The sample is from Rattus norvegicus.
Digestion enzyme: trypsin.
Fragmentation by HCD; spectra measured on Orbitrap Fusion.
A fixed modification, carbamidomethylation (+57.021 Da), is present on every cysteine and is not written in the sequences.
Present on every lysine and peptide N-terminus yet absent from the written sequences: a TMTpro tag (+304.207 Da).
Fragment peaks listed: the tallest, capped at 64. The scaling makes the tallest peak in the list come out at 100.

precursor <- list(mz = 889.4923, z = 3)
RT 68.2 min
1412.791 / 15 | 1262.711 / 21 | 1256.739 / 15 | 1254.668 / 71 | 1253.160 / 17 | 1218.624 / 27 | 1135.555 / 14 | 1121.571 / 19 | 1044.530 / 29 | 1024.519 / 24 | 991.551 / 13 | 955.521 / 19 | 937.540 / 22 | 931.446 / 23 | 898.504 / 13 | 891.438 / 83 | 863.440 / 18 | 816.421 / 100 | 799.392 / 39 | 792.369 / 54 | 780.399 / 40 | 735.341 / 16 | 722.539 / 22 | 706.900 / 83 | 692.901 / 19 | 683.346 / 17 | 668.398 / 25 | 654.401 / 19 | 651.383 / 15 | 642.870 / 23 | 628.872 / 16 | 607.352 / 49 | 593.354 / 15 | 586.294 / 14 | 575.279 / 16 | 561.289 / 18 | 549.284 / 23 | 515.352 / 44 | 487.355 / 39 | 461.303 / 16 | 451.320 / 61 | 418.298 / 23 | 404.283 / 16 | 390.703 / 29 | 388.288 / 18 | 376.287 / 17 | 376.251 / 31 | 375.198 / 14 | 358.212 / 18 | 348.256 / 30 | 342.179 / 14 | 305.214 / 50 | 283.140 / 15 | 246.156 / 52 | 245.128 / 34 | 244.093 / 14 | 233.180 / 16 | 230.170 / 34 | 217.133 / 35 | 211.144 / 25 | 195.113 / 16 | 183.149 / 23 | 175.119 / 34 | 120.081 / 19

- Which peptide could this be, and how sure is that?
  VGRPSNIGQAQPIIDQLAEEAR
Est. probability: 99%

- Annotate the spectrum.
  175.119 y1; 246.156 y2; 305.214 tag ion; 375.198 y3; 376.287 a1; 404.283 b1; 461.303 b2; 575.279 y5; 607.352 b9++; 642.870 b10++; 706.900 b11++; 799.392 y7-NH3; 816.421 y7; 898.504 b6-NH3; 931.446 y8; 1044.530 y9; 1254.668 y11; 1412.791 b11

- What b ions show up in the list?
  b1, b2, b9, b10 and b11.

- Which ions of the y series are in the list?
  y1, y2, y3, y5, y7, y8, y9 and y11.

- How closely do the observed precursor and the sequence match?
  Referenced to the computed m/z of 889.4897, the error is +2.9 ppm.

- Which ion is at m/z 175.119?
  The ion y1 gives the peak at m/z 175.119; it corresponds to the last residue (R), charge 1+.